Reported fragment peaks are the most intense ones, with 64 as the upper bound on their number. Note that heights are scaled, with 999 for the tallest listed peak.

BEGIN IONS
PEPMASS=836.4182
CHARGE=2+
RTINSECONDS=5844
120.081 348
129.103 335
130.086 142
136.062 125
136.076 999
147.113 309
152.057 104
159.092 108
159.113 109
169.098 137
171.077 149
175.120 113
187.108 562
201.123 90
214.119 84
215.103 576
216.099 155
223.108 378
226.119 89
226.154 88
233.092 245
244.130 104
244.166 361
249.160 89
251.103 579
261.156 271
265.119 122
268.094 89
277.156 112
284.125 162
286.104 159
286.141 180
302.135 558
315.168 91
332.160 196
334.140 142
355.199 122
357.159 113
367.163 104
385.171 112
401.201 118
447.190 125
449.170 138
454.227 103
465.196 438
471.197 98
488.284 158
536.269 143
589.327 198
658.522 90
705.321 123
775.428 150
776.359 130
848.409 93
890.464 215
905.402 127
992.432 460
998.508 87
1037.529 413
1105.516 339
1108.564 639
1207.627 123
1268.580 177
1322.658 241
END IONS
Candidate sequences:
1) YSVDVAFDK[Carboxymethyl]TNINK | 75%
2) another sequence or form | 25%
Neutral mass: 1670.822 Da
Peak assignments:
136.076	immonium Y
1108.564	y9
251.103	b2
215.103	internal VD
187.108	internal SV
302.135	internal DK[Carboxymethyl]
465.196	b4
1037.529	y8
223.108	a2
120.081	immonium F
129.103	y1-18
147.113	y1
261.156	y2
233.092	b2-18
1322.658	y11
890.464	y7
589.327	y5
332.160	b3-18
286.141	internal DVA
488.284	y4
216.099	internal TN
775.428	y6
334.140	internal AFD
130.086	y1-17
169.098	internal SV-18
447.190	b4-18
1207.627	y10
401.201	internal SVDV
159.113	internal SV-28
244.130	y2-17

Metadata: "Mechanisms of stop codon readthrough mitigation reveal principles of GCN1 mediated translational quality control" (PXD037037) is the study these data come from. The study's record names Caenorhabditis elegans and Homo sapiens. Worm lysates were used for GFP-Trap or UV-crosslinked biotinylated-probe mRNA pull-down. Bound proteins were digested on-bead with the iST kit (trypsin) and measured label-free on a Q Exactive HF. The protein sample was treated with trypsin for digestion. Fragmentation was carried out by HCD, with Q Exactive HF as the instrument.